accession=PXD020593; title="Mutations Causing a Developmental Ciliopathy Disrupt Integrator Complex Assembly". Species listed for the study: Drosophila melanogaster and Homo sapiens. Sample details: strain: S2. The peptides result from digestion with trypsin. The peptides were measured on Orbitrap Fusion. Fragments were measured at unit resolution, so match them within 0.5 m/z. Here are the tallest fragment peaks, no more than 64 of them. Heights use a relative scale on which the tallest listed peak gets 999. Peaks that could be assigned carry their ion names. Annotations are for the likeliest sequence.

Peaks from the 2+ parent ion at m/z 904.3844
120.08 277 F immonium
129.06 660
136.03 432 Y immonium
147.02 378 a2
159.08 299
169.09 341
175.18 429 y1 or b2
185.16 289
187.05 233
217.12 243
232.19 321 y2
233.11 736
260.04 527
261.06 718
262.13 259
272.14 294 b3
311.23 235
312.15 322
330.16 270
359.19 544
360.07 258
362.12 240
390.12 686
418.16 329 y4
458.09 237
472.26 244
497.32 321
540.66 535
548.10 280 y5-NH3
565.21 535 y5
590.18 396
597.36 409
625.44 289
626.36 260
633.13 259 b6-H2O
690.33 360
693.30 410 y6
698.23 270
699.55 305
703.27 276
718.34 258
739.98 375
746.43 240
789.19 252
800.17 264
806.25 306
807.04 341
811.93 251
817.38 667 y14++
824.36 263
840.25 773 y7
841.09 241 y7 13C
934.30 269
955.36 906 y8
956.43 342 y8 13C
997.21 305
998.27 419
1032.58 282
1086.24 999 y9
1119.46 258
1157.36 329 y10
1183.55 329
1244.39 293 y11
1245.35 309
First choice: SSPYESAMDFQFGEGR
Posterior probability: 99%
Modifications: none; Precursor error: +1.3 ppm; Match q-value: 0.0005; Species: Drosophila melanogaster; Observed mass: 1806.754 Da